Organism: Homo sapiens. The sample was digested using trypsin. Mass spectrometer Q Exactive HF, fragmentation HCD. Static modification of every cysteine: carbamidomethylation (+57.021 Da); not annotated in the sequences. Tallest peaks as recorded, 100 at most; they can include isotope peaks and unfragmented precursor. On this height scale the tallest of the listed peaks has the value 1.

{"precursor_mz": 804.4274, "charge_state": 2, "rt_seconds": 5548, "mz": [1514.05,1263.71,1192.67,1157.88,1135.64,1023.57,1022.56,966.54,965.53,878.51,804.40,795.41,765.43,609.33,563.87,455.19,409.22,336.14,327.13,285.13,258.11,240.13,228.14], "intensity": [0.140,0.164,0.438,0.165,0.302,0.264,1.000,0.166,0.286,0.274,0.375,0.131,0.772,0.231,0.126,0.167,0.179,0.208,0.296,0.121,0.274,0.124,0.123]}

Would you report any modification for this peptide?
Reportable modification: yes; lactylation on K13.

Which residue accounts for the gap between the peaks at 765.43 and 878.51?
The separation is 113.08, consistent with leucine or isoleucine (L/I) at residue mass 113.08.

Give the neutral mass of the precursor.
Take the m/z, subtract 1.00728, multiply what remains by 2, and you get 1606.840 Da.

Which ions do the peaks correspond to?
228.14 (internal-GLG), 258.11 (b3), 327.13 (b4-H2O), 409.22 (y3), 455.19 (b6-H2O), 609.33 (y4), 765.43 (y6), 795.41 (prec-H2O²⁺), 878.51 (y7), 965.53 (y8), 966.54 (y8 M+1), 1022.56 (y9), 1023.57 (y9 M+1), 1135.64 (y10), 1192.67 (y11), 1263.71 (y12)

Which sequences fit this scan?
- DAASAGLGSIGVK[+72.0211]FSR (highly likely, 90%)

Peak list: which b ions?
b3.

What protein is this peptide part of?
Splicing factor, arginine/serine-rich 19 (SCAF1, Q9H7N4), residues 853 to 868.

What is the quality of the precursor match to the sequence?
m/z calculated: 804.4230. Resulting error: +5.4 ppm.

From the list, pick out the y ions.
y3, y4, y6, y7, y8, y9, y10, y11 and y12.